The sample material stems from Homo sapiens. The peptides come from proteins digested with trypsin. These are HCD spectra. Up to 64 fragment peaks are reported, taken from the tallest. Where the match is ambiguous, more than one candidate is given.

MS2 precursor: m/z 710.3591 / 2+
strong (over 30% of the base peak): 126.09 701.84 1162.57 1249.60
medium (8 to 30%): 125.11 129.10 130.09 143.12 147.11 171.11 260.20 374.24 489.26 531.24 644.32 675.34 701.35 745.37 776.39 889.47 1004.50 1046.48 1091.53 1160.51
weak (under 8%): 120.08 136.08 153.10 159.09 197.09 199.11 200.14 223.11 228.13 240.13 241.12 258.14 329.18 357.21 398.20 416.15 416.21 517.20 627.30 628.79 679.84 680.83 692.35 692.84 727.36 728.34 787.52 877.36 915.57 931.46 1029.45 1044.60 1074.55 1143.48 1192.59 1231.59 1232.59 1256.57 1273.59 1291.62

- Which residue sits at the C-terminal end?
  K (lysine).

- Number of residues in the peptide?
  Peptide length = 12 residues.

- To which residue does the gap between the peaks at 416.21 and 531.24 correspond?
  The two peaks differ by 115.03; this matches aspartate (D), residue mass 115.03.

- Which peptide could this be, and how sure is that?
  [Acetyl]-KSASDLTWDNLK, 0.99

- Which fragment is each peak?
  129.10	y1-H2O
130.09	y1-NH3
143.12	a1
147.11	y1
159.09	Imm-W
171.11	b1
200.14	int. NL-CO
228.13	int. NL
240.13	b2-H2O
241.12	b2-NH3
258.14	b2
260.20	y2
329.18	b3
357.21	y3-NH3
374.24	y3
398.20	b4-H2O
416.15	int. WDN
416.21	b4
489.26	y4
517.20	int. TWDN
531.24	b5
627.30	b6-NH3
628.79	b11-NH3++
644.32	b6
675.34	y5
701.35	parent-H2O++
701.84	parent-NH3++
727.36	b7-H2O
728.34	b7-NH3
745.37	b7
776.39	y6
889.47	y7
1004.50	y8
1029.45	b9-NH3
1046.48	b9
1091.53	y9
1143.48	b10-NH3
1160.51	b10
1162.57	y10
1231.59	y11-H2O
1232.59	y11-H2O 13C
1249.60	y11
1256.57	b11-NH3
1273.59	b11

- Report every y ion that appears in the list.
  y1, y2, y3, y4, y5, y6, y7, y8, y9, y10 and y11.

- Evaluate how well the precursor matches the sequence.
  Referenced to the computed m/z of 710.3594, the error is -0.4 ppm.